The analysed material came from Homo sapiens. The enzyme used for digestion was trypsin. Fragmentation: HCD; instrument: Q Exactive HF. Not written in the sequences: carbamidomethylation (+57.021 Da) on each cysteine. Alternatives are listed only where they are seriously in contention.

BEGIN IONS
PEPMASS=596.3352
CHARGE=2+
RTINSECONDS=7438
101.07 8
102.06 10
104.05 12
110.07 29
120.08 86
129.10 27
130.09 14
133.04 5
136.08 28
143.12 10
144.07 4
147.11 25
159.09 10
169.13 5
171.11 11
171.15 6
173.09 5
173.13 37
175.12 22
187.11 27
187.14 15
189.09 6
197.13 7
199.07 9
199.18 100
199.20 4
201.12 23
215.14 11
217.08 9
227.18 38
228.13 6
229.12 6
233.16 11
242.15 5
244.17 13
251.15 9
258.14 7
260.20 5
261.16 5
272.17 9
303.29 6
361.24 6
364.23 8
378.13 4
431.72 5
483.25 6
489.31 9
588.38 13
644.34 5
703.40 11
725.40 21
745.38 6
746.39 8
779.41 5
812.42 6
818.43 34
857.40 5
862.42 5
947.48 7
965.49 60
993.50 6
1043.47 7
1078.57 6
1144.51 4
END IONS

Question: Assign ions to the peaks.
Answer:
m/z 147.11: y1
m/z 260.20: y2
m/z 361.24: y3
m/z 489.31: y4
m/z 588.38: y5
m/z 703.40: y6
m/z 818.43: y7
m/z 965.49: y8
m/z 483.25: y8++
m/z 1078.57: y9
m/z 227.18: b2
m/z 129.10: y1-H2O
m/z 130.09: y1-NH3
m/z 947.48: y8-H2O
m/z 199.18: a2
m/z 187.14: int(TL-CO)
m/z 197.13: int(TL-H2O)
m/z 215.14: int(TL)
m/z 228.13: int(VQ)
m/z 233.16: int(LF-CO)
m/z 261.16: int(LF)
m/z 378.13: int(FN(+0.98)D)
m/z 101.07: Q immonium
m/z 120.08: F immonium

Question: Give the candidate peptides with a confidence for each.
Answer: LLFN(+0.98)DVQTLK
Confidence: confident
Could also be: none

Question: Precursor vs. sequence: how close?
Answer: Against the calculated m/z of 596.3346, the error is +1.0 ppm.

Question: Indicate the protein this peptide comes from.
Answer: Plectin (PLEC, Q15149), residues 588 to 597.

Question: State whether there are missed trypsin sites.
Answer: No missed cleavages.